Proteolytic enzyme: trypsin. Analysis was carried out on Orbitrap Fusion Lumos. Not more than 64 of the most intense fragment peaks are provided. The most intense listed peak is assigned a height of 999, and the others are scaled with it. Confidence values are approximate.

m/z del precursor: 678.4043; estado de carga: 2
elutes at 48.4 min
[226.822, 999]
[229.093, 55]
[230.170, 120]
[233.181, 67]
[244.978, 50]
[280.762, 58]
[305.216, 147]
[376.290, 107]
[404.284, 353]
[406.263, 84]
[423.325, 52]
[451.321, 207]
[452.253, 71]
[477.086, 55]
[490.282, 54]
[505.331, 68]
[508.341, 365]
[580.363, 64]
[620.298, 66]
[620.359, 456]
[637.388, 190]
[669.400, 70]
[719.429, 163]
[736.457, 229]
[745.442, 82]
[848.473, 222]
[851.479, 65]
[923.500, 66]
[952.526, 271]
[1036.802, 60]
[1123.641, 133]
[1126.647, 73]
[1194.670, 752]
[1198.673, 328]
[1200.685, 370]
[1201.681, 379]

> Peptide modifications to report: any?
Yes, this peptide has a TMTpro tag on the N-terminus and a TMTpro tag on K7.

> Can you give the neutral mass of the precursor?
With 1.00728 as the proton mass, (m/z − 1.00728) × 2 = 1354.794 Da.

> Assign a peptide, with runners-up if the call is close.
[+304.2071]-VTDVEGK[+304.2071] (secure, 99%)

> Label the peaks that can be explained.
{"305.22": "cleaved tag", "376.29": "a1", "404.28": "b1", "451.32": "y1", "505.33": "b2", "508.34": "y2", "620.36": "b3", "637.39": "y3", "669.40": "prec-H2O 2+", "719.43": "b4", "736.46": "y4", "848.47": "b5", "851.48": "y5", "952.53": "y6"}

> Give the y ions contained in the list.
y1, y2, y3, y4, y5 and y6.